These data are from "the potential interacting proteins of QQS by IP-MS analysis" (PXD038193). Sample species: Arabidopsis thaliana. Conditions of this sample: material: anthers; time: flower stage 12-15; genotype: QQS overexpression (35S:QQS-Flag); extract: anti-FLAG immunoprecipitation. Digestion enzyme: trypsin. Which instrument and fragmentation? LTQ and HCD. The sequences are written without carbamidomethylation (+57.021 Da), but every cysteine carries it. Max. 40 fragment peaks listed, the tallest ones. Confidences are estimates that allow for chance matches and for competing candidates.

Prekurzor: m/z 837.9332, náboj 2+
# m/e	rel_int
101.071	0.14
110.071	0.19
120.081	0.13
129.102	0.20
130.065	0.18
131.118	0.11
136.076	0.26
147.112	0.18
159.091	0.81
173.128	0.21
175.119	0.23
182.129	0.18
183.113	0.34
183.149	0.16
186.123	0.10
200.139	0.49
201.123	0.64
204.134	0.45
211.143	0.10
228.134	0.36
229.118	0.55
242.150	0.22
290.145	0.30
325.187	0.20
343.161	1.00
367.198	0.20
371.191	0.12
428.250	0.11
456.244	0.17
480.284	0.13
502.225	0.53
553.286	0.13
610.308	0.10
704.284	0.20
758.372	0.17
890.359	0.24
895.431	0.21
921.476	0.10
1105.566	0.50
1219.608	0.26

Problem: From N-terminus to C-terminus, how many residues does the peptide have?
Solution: It contains 14 residues.

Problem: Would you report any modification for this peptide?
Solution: No.

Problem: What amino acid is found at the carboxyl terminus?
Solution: Lysine [K].

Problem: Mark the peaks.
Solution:
- y1+, 147.11
- y2+, 204.13
- y3+, 367.20
- y4+, 480.28
- y6+, 758.37
- y7+, 895.43
- y9+, 1105.57
- y9++, 553.29
- y10+, 1219.61
- y10++, 610.31
- b2+, 229.12
- b3+, 343.16
- b4+, 456.24
- y1-H2O+, 129.10
- y2-H2O+, 186.12
- a2+, 201.12
- a4+, 428.25
- int(PL-CO), 183.15
- int(LN-CO), 200.14
- int(PL), 211.14
- int(LN), 228.13
- int(INP), 325.19
- imm(H), 110.07
- imm(Y), 136.08

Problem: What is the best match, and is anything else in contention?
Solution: {"DLNINPLHYDLYGK": 0.90}
Another precursor seems to contribute: IQEVPHEGPMCDLLWSDPDDR/3 at m/z 837.04, with y1+ 175.12, b2+ 242.15, y2+ 290.15, b3+ 371.19, y4+ 502.23, y6+ 704.28, y7+ 890.36